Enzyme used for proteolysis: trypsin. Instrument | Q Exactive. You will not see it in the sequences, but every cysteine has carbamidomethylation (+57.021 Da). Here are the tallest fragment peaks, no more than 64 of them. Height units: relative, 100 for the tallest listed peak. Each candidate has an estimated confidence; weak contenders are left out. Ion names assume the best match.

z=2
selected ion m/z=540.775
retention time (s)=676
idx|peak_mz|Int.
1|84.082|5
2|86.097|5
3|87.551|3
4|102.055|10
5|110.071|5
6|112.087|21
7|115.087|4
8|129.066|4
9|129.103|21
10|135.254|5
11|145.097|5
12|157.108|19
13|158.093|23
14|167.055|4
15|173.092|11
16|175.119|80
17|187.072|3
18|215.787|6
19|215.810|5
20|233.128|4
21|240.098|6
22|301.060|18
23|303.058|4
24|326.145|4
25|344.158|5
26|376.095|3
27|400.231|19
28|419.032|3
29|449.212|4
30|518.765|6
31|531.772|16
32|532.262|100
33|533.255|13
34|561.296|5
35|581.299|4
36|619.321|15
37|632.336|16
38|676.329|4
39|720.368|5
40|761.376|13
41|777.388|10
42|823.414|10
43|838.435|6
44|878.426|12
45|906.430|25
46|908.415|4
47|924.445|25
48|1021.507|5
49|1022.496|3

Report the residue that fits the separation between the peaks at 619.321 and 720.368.
They sit 101.047 apart, and that matches threonine (T) (residue mass 101.048).

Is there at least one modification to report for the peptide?
Negative.

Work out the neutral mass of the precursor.
1079.535 Da, calculated as (m/z − 1.00728) × 2.

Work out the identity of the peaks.
- 102.055: imm(E)
- 112.087: imm(R-NH3)
- 157.108: y1-H2O
- 158.093: y1-NH3
- 175.119: y1
- 187.072: internal GE
- 344.158: y3-NH3
- 449.212: b3
- 531.772: parent-H2O^2
- 532.262: parent-NH3^2
- 561.296: y5
- 619.321: b5
- 632.336: y6
- 720.368: b6
- 761.376: y7
- 777.388: b7
- 906.430: b8
- 924.445: y8

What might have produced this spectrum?
* RYEAVTGER 0.99